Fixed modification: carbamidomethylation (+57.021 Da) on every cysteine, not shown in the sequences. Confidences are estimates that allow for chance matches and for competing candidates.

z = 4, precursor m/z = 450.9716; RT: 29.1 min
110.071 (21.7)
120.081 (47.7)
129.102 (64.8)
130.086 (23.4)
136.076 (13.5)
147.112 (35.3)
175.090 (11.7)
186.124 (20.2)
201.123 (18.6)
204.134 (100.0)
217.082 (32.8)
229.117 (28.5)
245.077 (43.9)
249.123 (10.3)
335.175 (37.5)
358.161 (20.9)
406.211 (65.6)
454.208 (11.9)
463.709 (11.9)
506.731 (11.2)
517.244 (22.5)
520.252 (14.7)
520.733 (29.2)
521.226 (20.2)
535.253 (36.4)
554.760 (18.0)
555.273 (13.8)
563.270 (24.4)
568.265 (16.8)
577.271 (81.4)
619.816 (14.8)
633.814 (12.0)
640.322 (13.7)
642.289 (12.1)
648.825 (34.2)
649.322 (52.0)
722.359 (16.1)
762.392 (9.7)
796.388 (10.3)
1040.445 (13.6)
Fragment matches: y1 +K (147.11), y2 +G (204.13), y3 +M (335.18), y4 +A (406.21), y5 +E (535.25), y12++ (648.83), y13++ +F (722.36), y15+++ +DE (563.27), b2 +ID (229.12), b3 +E (358.16), b9++ (520.25), b10++ +N (577.27), b11++ +L (633.81), y1-H2O (129.10), y1-NH3 (130.09), y2-H2O (186.12), y5-H2O (517.24), b10-H2O++ (568.27), a2 (201.12), internal-DE-CO (217.08), internal-DE (245.08), imm. H (110.07), imm. F (120.08), y12++ M+1 (649.32)
Best match: IDEFPRHGSNLEAMGK (0.99)
Modified residues: none
Precursor mass error: -2.9 ppm
Intensity explained: 79%
Bond coverage: 11 of 15
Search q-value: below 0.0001
Observed mass: 1799.857 Da

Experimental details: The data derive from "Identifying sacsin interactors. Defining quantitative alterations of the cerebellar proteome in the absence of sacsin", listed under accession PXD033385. The study's record names Homo sapiens and Mus musculus. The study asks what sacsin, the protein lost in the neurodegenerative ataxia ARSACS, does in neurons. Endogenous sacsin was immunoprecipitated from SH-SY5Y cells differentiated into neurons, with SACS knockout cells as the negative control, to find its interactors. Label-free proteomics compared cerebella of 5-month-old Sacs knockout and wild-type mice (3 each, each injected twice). Sample conditions: strain: C57BL/6; material: cerebellum; genotype: wild type; extract: whole tissue lysate (8 M urea); method: Orbitrap Exploris 480. Digestion enzyme: trypsin. The technique used to fragment the peptides was HCD.